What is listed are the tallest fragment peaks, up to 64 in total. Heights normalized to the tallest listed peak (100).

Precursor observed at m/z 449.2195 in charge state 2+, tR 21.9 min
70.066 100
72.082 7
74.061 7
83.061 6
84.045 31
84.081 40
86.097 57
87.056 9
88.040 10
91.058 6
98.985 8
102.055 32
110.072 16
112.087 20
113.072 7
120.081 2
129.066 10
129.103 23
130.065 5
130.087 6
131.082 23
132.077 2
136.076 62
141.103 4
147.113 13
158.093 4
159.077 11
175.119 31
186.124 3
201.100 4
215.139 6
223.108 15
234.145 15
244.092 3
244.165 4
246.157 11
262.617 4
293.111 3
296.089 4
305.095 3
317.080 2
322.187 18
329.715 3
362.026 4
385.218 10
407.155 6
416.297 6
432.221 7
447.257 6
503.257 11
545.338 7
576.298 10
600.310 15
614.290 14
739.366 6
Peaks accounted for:
y1	147.113
y2	234.145
y4	447.257
y5	576.298
y6	739.366
b2	159.077
y1-H2O	129.103
y1-NH3	130.087
a2	131.082
int YEN	407.155
Imm-V	72.082
Imm-E-H2O	84.045
Imm-K-NH3	84.081
Imm-N	87.056
Imm-E	102.055
Imm-Y	136.076
Suggested sequence: ASYENVSK
Certainty: 0.99
Formula: C38H60N10O15
Calculated mass: 896.4240 Da
Cleavages seen: 5 of 7
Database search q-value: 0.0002
Observed mass: 896.424 Da
Residues the ladder does not order: A1-S2, N5-V6

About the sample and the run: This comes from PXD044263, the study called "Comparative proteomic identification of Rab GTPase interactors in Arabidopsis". Derived from Arabidopsis thaliana. Peptides were generated by digestion with trypsin. Mass spectrometer: Q Exactive.